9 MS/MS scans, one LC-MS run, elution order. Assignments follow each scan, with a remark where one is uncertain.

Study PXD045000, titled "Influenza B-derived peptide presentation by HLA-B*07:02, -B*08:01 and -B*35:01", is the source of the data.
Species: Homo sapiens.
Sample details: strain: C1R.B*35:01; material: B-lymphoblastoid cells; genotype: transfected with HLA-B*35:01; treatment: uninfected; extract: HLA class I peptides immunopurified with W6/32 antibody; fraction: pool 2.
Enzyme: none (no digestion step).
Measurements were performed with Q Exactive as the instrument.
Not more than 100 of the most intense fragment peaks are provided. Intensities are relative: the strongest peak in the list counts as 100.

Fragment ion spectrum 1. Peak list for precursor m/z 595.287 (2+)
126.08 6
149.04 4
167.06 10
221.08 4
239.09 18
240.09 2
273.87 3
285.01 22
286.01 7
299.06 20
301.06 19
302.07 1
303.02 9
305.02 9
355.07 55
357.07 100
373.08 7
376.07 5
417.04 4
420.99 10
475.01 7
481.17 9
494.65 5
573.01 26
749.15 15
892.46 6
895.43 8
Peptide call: no confident match

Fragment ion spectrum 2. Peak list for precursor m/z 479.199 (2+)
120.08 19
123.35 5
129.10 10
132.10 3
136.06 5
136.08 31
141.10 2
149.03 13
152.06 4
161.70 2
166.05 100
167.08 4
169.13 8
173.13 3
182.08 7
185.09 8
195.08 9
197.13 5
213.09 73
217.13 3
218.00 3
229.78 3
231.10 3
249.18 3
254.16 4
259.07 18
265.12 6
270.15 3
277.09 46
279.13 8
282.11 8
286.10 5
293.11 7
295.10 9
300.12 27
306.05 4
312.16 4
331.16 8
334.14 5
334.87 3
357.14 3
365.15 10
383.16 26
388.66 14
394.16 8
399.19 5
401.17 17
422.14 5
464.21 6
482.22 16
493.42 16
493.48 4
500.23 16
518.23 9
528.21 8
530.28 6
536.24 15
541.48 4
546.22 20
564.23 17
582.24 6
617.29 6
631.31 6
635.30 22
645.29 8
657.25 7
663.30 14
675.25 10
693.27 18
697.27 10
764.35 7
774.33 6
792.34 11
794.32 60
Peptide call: VPDSTYEM(+15.99) (confidence 0.95)
Matched intensity: 51%; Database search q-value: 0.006; Species: Homo sapiens
Peak annotations: y1 166.05, y7-CH4SO 794.32, y2-H2O 277.09, immonium Y 136.08, internal PDS 300.12, a6 635.30, internal PDSTYE 693.27, internal PDST 401.17, internal PDSTY 564.23, b5 500.23, b6 663.30, b7 792.34, y6-CH4SO 697.27, y2 295.10, b6-H2O 645.29, a2 169.13, internal PDS-H2O 282.11, y3-CH4SO 394.16, a7 764.35, y5-CH4SO 582.24, b7-H2O 774.33, b2 197.13, b4 399.19, b3 312.16, y2-CH4SO 231.10

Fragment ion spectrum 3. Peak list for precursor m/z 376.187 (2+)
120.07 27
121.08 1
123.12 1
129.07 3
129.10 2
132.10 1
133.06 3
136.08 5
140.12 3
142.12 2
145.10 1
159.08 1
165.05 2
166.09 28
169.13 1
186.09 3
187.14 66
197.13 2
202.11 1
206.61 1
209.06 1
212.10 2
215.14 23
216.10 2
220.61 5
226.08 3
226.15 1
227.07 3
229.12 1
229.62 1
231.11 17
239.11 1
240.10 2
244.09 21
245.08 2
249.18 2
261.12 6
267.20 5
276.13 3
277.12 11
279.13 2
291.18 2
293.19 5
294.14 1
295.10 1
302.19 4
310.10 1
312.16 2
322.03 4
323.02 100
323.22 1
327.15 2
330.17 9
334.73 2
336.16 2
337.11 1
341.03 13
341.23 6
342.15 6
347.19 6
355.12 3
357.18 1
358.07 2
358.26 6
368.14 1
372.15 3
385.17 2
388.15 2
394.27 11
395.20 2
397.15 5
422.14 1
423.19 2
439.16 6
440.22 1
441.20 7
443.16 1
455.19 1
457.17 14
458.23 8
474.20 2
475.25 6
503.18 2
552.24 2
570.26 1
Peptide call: unidentified

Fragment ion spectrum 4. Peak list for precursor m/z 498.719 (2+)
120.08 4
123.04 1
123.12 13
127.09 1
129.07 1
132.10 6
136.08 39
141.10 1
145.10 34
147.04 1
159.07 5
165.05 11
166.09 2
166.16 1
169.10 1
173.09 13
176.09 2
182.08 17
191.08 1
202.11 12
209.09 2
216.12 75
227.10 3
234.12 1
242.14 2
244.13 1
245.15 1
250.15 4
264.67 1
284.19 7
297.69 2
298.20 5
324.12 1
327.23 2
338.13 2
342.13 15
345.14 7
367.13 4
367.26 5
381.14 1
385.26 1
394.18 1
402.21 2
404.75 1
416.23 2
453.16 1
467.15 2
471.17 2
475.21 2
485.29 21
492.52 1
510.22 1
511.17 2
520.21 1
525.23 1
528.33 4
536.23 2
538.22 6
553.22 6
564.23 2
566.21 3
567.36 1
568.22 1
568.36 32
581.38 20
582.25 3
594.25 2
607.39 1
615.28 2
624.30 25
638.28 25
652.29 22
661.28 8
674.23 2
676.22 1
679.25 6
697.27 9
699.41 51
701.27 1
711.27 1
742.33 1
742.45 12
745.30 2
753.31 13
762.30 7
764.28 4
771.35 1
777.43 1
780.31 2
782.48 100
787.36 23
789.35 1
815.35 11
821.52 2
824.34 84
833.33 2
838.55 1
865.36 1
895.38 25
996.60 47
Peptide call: TAASAYSYY (confidence 0.45)
Peak annotations: y7 824.34, immonium Y 136.08, a2 145.10, y8 895.38, a7 624.30, a8 787.36, b7 652.29, y1 182.08, b2 173.09, y6 753.31, b8 815.35, y2 345.14, b3 244.13

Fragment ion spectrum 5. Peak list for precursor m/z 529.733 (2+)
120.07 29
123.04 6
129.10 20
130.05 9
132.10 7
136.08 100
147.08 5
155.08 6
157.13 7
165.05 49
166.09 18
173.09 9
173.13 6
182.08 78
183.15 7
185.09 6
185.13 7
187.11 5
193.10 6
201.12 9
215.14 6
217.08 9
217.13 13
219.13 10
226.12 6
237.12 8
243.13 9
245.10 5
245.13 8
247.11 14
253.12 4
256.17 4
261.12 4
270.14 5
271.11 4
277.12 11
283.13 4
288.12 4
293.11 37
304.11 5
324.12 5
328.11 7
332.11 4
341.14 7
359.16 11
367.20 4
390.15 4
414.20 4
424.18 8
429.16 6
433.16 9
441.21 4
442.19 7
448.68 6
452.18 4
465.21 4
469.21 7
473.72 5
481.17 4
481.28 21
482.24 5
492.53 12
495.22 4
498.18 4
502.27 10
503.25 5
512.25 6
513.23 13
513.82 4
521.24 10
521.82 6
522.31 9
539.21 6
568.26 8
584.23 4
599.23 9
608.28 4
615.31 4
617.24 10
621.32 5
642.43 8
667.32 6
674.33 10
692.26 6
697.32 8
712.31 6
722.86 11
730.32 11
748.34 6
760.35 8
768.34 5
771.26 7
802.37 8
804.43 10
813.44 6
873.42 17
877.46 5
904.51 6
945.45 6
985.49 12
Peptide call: unassigned

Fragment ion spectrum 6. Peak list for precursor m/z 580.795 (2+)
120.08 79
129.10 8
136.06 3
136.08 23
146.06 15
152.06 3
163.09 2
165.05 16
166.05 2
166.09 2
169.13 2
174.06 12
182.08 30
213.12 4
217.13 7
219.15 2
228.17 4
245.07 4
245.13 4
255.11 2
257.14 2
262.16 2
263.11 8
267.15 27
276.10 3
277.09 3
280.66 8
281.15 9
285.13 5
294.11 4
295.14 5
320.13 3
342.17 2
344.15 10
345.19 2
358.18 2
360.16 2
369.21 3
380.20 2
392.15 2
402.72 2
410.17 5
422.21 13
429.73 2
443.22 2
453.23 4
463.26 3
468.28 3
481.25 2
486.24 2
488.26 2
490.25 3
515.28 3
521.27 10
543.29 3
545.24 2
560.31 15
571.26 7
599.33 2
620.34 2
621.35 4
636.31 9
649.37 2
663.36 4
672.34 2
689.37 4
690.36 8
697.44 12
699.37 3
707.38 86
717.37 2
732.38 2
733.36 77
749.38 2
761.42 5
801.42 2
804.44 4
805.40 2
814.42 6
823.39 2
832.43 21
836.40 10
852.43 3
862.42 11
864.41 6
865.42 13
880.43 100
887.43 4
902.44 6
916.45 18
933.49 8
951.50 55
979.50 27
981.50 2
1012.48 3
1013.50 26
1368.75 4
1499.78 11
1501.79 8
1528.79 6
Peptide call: none found
Part of the spectrum fits: FFDEVVKQM(+15.99), 2+, precursor 579.78. Ions: y1 166.05, y2 294.11, b2 295.14, b3 410.17, y3 422.21, y4 521.27, y5 620.34, y7 864.41

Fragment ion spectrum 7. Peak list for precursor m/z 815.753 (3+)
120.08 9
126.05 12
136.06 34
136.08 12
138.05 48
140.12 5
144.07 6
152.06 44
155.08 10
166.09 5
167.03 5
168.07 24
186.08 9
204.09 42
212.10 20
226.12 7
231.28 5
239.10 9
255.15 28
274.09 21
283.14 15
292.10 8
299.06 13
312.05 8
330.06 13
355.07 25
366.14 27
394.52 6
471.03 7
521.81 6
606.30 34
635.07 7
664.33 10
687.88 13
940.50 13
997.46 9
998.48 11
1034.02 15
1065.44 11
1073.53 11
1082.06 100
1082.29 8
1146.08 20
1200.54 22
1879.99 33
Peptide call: GPGAPADVQYDLYLNVANRRQQ (confidence 0.60)
Peak annotations: y18²⁺ 1082.06, y15 1879.99, a4 255.15, y20²⁺ 1146.08, b3 212.10, b4 283.14, y11²⁺ 687.88, y15²⁺ 940.50, immonium Y 136.08, y18-NH3²⁺ 1073.53, b2 155.08, internal PGA 226.12

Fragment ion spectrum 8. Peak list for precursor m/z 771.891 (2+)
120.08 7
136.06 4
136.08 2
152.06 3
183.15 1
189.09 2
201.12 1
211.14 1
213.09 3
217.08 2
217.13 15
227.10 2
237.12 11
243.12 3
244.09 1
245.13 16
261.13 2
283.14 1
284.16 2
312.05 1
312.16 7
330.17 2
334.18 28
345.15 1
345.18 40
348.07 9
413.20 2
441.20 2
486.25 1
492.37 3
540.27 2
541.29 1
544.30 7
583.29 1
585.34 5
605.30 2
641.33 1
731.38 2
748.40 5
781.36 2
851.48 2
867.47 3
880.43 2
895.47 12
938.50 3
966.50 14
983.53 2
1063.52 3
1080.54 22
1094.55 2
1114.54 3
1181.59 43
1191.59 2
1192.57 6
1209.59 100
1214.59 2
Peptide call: DTLVRYFANEPFA (confidence 0.99)
Matched intensity: 75%; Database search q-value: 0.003; Species: Homo sapiens
Peak annotations: b10 1209.59, a10 1181.59, y3 334.18, b9 1080.54, internal PF 245.13, internal PF-CO 217.13, b8 966.50, b7 895.47, y2 237.12, immonium F 120.08, b3-H2O 312.16, b10-NH3 1192.57, b6 748.40, b5 585.34, a7 867.47, y9 1114.54, b9-NH3 1063.52, immonium Y 136.08, b10²⁺ 605.30, b2 217.08, b10-H2O 1191.59, b3 330.17, a2 189.09, b6-NH3 731.38, internal EP 227.10, internal NE 244.09

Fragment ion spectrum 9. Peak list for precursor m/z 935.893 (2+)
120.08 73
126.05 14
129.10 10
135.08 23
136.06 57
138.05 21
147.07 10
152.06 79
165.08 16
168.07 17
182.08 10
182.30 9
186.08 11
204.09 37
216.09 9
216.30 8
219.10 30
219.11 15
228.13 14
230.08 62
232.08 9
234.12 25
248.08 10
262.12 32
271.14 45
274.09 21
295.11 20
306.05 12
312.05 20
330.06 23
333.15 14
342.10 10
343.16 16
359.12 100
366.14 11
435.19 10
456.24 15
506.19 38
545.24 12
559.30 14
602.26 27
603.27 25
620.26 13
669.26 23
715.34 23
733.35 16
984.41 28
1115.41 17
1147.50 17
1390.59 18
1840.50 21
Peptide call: NDEFYANNM(+15.99)YLNFAE (confidence 0.90)
Matched intensity: 30%; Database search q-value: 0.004; Species: Homo sapiens
Peak annotations: b3 359.12, immonium F 120.08, b2 230.08, b4 506.19, y2 219.10, b5 669.26, b9 1115.41, internal NFA 333.15, b3-NH3 342.10